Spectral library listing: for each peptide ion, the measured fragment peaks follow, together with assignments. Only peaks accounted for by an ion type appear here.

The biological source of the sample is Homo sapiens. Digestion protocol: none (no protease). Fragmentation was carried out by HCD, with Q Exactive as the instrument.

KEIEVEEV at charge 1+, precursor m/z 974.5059
{599.34, 100} <b5>
{857.43, 75} <b7>
{728.38, 70} <b6>
{84.08, 57} <imm. K-NH3>
{500.27, 48} <b4>
{371.23, 36} <b3>
{956.49, 32} <precursor-H2O>
{571.35, 26} <a5>
{482.26, 21} <b4-H2O>
{581.33, 18} <b5-H2O>
{258.14, 18} <b2>
{358.16, 17} <y3-H2O>
{710.37, 16} <b6-H2O>
{471.25, 15} <internal EIEV>
{243.13, 13} <internal EI>
{372.18, 11} <internal EIE>
{86.10, 10} <imm. L/I>
{342.20, 10} <internal IEV>
{229.12, 10} <y2-H2O>
{839.42, 10} <b7-H2O>
{699.36, 9} <y6-H2O>
{717.37, 8} <y6>
{829.44, 8} <a7>
{72.08, 7} <imm. V>
{582.31, 7} <b5-NH3>
{487.21, 6} <internal EVEE>
{376.17, 6} <y3>
{483.25, 6} <b4-NH3>
Assignment confidence: confident, 99%

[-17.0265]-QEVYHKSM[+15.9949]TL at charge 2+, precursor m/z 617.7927
{585.79, 100} <precursor-CH4SO^2>
{136.08, 42} <imm. Y>
{86.10, 26} <imm. L/I>
{110.07, 25} <imm. H>
{732.37, 25} <y6>
{608.78, 23} <precursor-H2O^2>
{543.24, 21} <b9-H2O^2>
{233.15, 21} <y2>
{595.31, 21} <y5>
{448.22, 17} <y7^2>
{640.27, 14} <b5>
{340.15, 12} <b3>
{768.37, 11} <b6>
{612.27, 11} <a5>
{132.10, 10} <y1>
{366.69, 10} <y6^2>
{895.43, 9} <y7>
{668.37, 9} <y6-CH4SO>
{552.24, 9} <b9^2>
{531.32, 9} <y5-CH4SO>
{312.16, 8} <a3>
{215.14, 8} <y2-H2O>
{497.75, 7} <y8^2>
{1002.44, 7} <b8>
{416.22, 7} <y7-CH4SO^2>
{938.44, 5} <b8-CH4SO>
{501.72, 5} <b8^2>
{831.44, 4} <y7-CH4SO>
{465.76, 4} <y8-CH4SO^2>
{241.08, 4} <b2>
{855.40, 4} <b7>
{439.22, 4} <y7-H2O^2>
{266.16, 4} <internal HK>
{102.06, 3} <imm. E>
{235.07, 3} <internal SM[+15.9949]>
Assignment confidence: confident, 99%